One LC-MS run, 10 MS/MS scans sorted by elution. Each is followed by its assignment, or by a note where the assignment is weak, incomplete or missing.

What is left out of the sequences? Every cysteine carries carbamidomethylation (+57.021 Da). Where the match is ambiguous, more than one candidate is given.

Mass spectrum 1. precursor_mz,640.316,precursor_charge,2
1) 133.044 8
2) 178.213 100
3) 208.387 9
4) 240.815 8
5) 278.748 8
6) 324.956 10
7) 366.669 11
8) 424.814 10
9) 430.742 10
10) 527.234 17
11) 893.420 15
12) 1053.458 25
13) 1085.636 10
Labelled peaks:
ion	m/z
y6	893.42
y7	1053.46
y7²⁺	527.23
Imm-C(cam)	133.04
Likeliest peptide: ILCNK[+114.0429]CTTR
How sure: 0.90
Backbone bonds with an ion: 2 of 8 | Organism: Homo sapiens | Stretches of unproven order: N4-R9

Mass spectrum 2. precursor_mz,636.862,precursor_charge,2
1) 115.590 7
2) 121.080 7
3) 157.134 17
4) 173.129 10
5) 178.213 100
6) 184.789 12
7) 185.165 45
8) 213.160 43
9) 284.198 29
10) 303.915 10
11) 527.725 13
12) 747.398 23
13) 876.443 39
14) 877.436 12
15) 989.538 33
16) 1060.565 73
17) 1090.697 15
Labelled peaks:
ion	m/z
y5	747.40
y6	876.44
y7	989.54
y8	1060.57
b2	213.16
b3	284.20
a2	185.17
Likeliest peptide: VLAIETK[+114.0429]QEK
How sure: 0.75
Competing matches: VLAIETKQEK[+114.0429] (0.15)
The site of the modification is ambiguous.
Organism: Homo sapiens

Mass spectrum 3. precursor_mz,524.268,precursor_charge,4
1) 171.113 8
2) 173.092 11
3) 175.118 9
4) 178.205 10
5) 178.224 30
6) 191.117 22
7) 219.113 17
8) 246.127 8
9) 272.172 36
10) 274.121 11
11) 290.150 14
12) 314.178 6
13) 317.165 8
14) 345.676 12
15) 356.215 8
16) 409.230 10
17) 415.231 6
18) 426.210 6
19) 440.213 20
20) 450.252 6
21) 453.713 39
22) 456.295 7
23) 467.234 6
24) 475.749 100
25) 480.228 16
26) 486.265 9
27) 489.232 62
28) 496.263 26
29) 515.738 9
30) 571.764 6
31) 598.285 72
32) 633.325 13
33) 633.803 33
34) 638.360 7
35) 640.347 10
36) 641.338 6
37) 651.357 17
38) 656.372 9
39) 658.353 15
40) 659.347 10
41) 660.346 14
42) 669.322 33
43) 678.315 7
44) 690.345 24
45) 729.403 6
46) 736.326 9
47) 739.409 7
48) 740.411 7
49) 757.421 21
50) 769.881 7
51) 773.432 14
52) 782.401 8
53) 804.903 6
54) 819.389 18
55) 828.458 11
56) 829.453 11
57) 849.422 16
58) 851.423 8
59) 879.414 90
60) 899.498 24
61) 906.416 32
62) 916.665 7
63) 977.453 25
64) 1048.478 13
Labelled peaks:
ion	m/z
y1	175.12
y2	272.17
y3	409.23
y4	496.26
y5	633.33
y5²⁺	317.17
y6	690.35
y6²⁺	345.68
y7	819.39
y8	906.42
y8²⁺	453.71
y9	977.45
y9²⁺	489.23
y11²⁺	598.29
y12²⁺	633.80
y13²⁺	669.32
y16²⁺	804.90
b2	173.09
b4	486.27
b6	658.35
b7	757.42
b8	828.46
b9	899.50
b9²⁺	450.25
y9-H2O²⁺	480.23
b6-H2O	640.35
b7-H2O	739.41
internal-VA	171.11
internal-AF-CO	191.12
internal-AF	219.11
internal-AAF	290.15
internal-TAK[+114.0429]	415.23
Likeliest peptide: ATAK[+114.0429]ATVAAFAASEGHSHPR
How sure: 0.99
Backbone bonds with an ion: 15 of 19 | Stretches of unproven order: A1-T2, A3-K4, A5-T6, F10-A11

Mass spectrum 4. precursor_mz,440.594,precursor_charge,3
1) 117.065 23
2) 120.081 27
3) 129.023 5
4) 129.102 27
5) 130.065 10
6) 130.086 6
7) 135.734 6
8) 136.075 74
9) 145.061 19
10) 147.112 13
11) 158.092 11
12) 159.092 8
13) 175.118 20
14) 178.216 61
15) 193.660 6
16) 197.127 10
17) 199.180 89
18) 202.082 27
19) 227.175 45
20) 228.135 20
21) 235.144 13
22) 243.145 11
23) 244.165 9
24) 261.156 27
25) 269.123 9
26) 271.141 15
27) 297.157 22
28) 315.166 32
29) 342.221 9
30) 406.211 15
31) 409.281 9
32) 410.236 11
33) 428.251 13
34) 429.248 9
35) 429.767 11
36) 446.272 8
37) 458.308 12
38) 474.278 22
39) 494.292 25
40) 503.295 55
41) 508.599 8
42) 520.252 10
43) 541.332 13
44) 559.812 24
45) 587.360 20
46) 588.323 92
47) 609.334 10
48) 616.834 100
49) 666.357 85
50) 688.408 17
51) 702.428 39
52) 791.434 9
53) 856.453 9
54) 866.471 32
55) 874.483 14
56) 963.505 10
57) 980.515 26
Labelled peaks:
ion	m/z
y1	147.11
y2	261.16
y3	503.30
y4	666.36
y6	866.47
y7	980.52
b2	227.18
b5	541.33
y1-H2O	129.10
y1-NH3	130.09
y2-H2O	243.15
a2	199.18
internal-INS-H2O	297.16
internal-INS	315.17
internal-IINS	428.25
internal-YK[+114.0429]N	520.25
Imm-Y	136.08
Likeliest peptide: LIINSLYK[+114.0429]NK
How sure: 0.99
Backbone bonds with an ion: 8 of 9 | Organism: Homo sapiens | Stretches of unproven order: none

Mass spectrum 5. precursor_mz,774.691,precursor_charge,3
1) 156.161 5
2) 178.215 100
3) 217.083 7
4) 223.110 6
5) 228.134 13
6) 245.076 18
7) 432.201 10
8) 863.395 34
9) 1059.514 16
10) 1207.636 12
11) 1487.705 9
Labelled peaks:
ion	m/z
y8	863.40
y8²⁺	432.20
y10	1059.51
b2	245.08
a2	217.08
Likeliest peptide: DEVYSK[+114.0429]YYTPVPCESATAK
How sure: 0.60
Competing matches: something unlisted (0.40)

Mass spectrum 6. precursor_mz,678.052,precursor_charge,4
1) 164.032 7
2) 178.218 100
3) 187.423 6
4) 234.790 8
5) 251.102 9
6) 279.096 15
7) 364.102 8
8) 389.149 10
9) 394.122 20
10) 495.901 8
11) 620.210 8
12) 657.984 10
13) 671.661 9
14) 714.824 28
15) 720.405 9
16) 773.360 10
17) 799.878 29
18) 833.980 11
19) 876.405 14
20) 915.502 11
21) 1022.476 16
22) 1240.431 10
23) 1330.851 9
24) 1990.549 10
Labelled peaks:
ion	m/z
y7	876.41
y12²⁺	714.82
y14²⁺	799.88
y16³⁺	657.98
b2	279.10
b3	394.12
a2	251.10
internal-DMAA	389.15
Likeliest peptide: YDDMAAAMK[+114.0429]AVTEQGHELSNEER
How sure: 0.90
Backbone bonds with an ion: 6 of 22 | Organism: Homo sapiens | Stretches of unproven order: Y1-D2, M4-A7, M8-K9, A10-V11, T12-H16, E17-R23

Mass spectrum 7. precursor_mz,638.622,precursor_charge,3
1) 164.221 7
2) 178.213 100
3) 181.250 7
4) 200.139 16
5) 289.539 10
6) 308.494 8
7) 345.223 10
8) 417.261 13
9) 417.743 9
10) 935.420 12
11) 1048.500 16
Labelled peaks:
ion	m/z
y2	417.26
y6	935.42
y7	1048.50
Likeliest peptide: GMGLSMGTMICGWDK[+114.0429]R
How sure: 0.60
Competing matches: something unlisted (0.40)

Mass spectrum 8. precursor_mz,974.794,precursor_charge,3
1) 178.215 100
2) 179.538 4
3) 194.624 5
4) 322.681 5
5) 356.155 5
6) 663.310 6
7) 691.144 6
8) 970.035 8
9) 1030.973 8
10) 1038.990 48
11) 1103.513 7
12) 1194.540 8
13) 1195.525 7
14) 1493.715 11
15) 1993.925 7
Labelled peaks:
ion	m/z
y5	663.31
y8	1194.54
y11	1493.72
y17²⁺	1038.99
y18²⁺	1103.51
internal-PGNS	356.16
Likeliest peptide: MTANSVLEPGNSEVSLVCEK[+114.0429]LCNEK
How sure: 0.55
Competing matches: something unlisted (0.45)

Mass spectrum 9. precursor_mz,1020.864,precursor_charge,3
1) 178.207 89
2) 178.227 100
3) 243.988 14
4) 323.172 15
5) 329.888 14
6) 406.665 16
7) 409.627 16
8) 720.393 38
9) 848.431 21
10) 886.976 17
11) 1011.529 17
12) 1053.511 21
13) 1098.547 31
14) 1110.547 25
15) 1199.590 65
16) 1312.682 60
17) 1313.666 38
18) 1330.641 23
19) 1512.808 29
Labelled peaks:
ion	m/z
y6	720.39
y8	1011.53
y9	1098.55
y10	1199.59
y11	1312.68
y13	1512.81
Likeliest peptide: SATLETKPESK[+114.0429]YVSLITSYQPFSLEK
How sure: 0.35
Competing matches: SATLETK[+114.0429]PESKYVSLITSYQPFSLEK (0.25); something unlisted (0.40)
The site of the modification is ambiguous.

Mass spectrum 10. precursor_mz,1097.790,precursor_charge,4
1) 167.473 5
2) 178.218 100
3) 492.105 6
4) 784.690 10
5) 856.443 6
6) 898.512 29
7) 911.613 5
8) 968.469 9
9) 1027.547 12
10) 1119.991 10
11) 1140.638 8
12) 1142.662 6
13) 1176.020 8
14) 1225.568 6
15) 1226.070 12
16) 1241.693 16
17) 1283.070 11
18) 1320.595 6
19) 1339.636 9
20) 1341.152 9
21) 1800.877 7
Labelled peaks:
ion	m/z
y7	898.51
y8	1027.55
y9	1140.64
y10	1241.69
b21²⁺	1176.02
b22²⁺	1225.57
b23²⁺	1283.07
b24²⁺	1339.64
b22²⁺+i	1226.07
Likeliest peptide: [+42.0106]-MEDGKPVWAPHPTDGFQMGNIVDIGPDSLTIEPLNQK[+114.0429]GK
How sure: 0.60
Competing matches: something unlisted (0.40)

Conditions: Biological source: Homo sapiens. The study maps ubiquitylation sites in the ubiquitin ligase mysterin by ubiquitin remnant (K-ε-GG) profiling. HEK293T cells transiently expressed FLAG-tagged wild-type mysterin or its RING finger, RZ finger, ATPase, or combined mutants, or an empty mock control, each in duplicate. Sample details: strain: HEK293T; material: cells; genotype: mysterin wild type overexpression; extract: K-ε-GG ubiquitin remnant peptide enrichment. The protease here was trypsin. The fragmentation method was HCD, and the measurements were made on Orbitrap Fusion Lumos.